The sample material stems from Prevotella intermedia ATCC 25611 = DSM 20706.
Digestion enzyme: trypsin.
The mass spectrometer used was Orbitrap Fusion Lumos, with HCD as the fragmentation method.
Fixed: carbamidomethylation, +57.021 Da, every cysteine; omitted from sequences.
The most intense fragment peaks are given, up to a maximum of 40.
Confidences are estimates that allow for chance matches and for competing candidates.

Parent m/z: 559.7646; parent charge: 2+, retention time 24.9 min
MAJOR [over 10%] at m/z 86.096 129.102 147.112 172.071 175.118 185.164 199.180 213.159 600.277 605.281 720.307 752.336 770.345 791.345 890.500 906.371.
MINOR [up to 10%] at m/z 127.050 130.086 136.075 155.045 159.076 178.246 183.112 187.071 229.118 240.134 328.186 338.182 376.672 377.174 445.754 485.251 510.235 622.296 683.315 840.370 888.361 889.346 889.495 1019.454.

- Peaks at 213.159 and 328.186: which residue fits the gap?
  Gap 115.027: aspartate (D), residue mass 115.027.

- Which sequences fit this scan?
  VLDADGNQMR
Estimated confidence: 99%

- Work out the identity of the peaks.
  86.10 Imm-L/I, 159.08 internal DA-CO, 172.07 internal GN, 175.12 y1, 185.16 a2, 187.07 internal DA, 213.16 b2, 229.12 internal LD, 328.19 b3, 510.24 y9^2+, 605.28 y5, 720.31 y6, 791.35 y7, 888.36 y8-H2O, 889.35 y8-NH3, 906.37 y8, 1019.45 y9

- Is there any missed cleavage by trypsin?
  The peptide contains none.

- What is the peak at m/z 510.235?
  What appears at m/z 510.235 is y9^2+, namely the last 9 residues (LDADGNQMR), charge 2+.

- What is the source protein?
  DUF3417 domain-containing protein (CTM62_06735, A0A2D3L7M1), residues 187 to 196; it is shared, with other genes numbering 11.